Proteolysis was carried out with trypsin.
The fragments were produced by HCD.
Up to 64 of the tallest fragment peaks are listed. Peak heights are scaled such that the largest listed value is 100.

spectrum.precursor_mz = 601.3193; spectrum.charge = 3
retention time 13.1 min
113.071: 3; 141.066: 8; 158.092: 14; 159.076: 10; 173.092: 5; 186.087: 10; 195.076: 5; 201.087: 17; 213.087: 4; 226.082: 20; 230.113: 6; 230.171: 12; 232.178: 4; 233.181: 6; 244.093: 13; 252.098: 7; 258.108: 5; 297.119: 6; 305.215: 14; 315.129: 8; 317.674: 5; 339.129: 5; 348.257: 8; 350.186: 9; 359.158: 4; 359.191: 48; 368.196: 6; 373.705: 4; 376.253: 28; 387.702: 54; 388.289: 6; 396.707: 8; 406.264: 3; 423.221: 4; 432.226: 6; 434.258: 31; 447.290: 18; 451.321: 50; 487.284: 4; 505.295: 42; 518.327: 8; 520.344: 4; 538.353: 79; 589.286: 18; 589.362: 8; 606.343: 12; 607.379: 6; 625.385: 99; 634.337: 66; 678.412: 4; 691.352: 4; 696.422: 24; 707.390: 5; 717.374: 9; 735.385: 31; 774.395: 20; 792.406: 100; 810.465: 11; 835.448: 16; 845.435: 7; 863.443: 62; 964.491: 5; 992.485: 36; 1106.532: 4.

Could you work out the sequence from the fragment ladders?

At charge 3+, a precursor m/z of 601.3193 gives a neutral mass of 1800.936 Da.

y ions in order from the C-terminus, measured from water plus a proton (19.018):
y1 451.321: +432.303 = K(+304.21)
y2 538.353: +87.032 = S
y3 625.385: +87.032 = S
y4 696.422: +71.037 = A
y5 810.465: +114.043 = N
MH+ exceeds the last y ion by 991.48, corresponding to a gap, left open

The b series is read from the N-terminus and starts from a proton (1.007):
b1 434.258: +433.251 = E with the terminal +304.21
b2 505.295: +71.037 = A
b3 634.337: +129.042 = E
b4 735.385: +101.048 = T
b5 792.406: +57.021 = G
b6 863.443: +71.037 = A
b7 992.485: +129.042 = E
b8 1106.532: +114.047 = N

Sequence matched: [TMTpro]-EAETGAENASSK[TMTpro] (theoretical mass 1800.935 Da).

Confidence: almost certain, 99%
Fragment annotation: y1 451.321, y2 538.353, y3 625.385, y4 696.422, y5 810.465, b1 434.258, b2 505.295, b3 634.337, b4 735.385, b5 792.406, b6 863.443, b7 992.485, b8 1106.532, y2-H2O 520.344, y3-H2O 607.379, y4-H2O 678.412, b2-H2O 487.284, b4-H2O 717.374, b5-H2O 774.395, b6-H2O 845.435, a1 406.264, a3 606.343, a4 707.390, a6 835.448, a7 964.491, TG-H2O internal 141.066, NA-CO internal 158.092, TG internal 159.076, AE-CO internal 173.092, NA internal 186.087, AE internal 201.087, EN-H2O internal 226.082, TGA internal 230.113, EN internal 244.093, GAE internal 258.108, AEN-H2O internal 297.119, AEN internal 315.129, AETG internal 359.158, tag ion 305.215